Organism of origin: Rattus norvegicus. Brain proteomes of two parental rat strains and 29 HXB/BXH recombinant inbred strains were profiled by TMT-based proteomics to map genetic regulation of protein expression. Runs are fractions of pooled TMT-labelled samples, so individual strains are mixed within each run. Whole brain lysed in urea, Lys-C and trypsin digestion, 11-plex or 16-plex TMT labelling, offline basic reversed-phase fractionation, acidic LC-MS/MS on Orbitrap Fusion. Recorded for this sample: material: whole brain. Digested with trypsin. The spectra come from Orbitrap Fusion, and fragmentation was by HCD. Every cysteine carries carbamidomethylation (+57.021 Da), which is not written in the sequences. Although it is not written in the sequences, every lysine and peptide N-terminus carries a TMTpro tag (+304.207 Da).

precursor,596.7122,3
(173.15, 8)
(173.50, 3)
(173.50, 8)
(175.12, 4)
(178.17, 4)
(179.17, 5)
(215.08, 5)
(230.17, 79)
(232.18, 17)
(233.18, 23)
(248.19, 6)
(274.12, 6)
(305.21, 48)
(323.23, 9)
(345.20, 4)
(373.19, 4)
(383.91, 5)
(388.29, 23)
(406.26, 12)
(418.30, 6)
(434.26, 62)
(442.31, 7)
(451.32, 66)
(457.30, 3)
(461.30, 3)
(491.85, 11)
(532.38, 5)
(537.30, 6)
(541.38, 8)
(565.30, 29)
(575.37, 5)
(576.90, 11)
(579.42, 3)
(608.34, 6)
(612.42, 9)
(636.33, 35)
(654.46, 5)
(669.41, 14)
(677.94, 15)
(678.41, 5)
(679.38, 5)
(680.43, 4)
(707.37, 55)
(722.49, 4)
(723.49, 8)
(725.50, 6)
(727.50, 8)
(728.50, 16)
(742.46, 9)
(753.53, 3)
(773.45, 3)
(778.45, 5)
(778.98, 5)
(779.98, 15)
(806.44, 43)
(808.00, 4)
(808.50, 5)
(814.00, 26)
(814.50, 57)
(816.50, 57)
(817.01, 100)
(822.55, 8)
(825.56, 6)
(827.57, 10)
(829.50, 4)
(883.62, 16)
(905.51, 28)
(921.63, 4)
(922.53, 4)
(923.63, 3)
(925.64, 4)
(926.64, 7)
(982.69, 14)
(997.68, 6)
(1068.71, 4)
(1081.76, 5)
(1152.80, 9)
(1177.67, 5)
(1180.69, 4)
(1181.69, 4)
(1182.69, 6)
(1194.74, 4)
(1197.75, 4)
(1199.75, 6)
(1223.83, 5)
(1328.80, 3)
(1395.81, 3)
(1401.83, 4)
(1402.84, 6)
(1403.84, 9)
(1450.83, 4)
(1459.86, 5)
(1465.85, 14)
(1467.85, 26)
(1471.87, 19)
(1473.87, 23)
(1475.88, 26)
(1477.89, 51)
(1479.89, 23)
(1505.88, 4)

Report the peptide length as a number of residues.
It has 8 residues.

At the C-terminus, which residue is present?
The residue is lysine (K).

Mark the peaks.
y1 +K 451.32, y2 +K 883.62, y2^2 442.31, y3 +V 982.69, y3^2 491.85, y4 +V 1081.76, y4^2 541.38, y5 +A 1152.80, y5^2 576.90, y6 +A 1223.83, y6^2 612.42, y7^2 +M 677.94, b1 +E 434.26, b2 +M 565.30, b3 +A 636.33, b4 +A 707.37, b5 +V 806.44, b6 +V 905.51, b7^2 +K 669.41, a1 406.26, a2 537.30, a3 608.34, a4 679.38, a5 778.45, int. MAA 274.12, int. MAAV 373.19, whole tag 305.21

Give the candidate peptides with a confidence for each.
1) EMAAVVKK (0.99)